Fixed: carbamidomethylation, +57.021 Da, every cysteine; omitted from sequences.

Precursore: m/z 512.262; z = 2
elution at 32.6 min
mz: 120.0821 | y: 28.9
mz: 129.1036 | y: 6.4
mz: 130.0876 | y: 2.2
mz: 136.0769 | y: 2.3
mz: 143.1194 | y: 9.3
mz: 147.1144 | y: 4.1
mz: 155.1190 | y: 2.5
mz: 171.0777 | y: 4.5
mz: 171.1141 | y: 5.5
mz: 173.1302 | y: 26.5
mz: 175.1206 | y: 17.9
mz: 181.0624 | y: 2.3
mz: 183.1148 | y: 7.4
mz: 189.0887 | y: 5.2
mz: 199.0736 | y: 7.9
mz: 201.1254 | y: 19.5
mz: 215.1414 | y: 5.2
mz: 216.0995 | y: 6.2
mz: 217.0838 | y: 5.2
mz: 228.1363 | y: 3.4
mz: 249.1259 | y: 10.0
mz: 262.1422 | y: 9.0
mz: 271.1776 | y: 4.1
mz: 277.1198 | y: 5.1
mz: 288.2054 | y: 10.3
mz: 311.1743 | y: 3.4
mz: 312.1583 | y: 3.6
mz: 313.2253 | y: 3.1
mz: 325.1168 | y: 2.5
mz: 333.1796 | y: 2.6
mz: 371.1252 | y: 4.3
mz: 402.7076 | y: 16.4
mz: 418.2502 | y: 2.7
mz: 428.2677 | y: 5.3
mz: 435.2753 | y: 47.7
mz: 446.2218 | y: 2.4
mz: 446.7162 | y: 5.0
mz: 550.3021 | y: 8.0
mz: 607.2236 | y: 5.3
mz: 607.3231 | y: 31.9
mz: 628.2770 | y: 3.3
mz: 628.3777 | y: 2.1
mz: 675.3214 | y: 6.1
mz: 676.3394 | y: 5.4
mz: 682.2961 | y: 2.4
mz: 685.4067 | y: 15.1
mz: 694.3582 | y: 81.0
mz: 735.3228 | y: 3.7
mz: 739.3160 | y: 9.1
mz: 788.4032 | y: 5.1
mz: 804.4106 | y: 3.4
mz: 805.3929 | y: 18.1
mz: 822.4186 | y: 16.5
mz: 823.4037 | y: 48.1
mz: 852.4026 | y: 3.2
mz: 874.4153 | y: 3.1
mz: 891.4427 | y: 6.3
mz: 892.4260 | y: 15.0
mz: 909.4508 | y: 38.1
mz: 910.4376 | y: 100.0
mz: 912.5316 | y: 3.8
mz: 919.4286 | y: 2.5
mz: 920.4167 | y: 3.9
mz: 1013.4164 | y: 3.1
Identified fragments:
* 175.1206 = y1 +R
* 288.2054 = y2 +L
* 435.2753 = y3 +F
* 550.3021 = y4 +D
* 607.3231 = y5 +G
* 694.3582 = y6 +S
* 822.4186 = y7 +Q
* 909.4508 = y8 +S
* 201.1254 = b2 +IS
* 271.1776 = y2-NH3
* 418.2502 = y3-NH3
* 804.4106 = y7-H2O
* 805.3929 = y7-NH3
* 402.7076 = y7-H2O++
* 891.4427 = y8-H2O
* 892.4260 = y8-NH3
* 446.2218 = y8-H2O++
* 446.7162 = y8-NH3++
* 183.1148 = b2-H2O
* 311.1743 = b3-H2O
* 312.1583 = b3-NH3
* 173.1302 = a2
* 216.0995 = internal SQ
* 120.0821 = imm F
Proposed peptide: ISQSGDFLR picked at isotope +1 (confidence 65%); else ISQ(+0.98)SGDFLR (confidence 20%)
A deamidated peptide is hard to tell from a heavier isotope of the unmodified one.
Protein: Peptidyl-prolyl cis-trans isomerase FKBP9 (FKBP9, O95302)

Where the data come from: The sample originates from Homo sapiens. The proteins underwent trypsin digestion. The spectra were recorded with HCD fragmentation.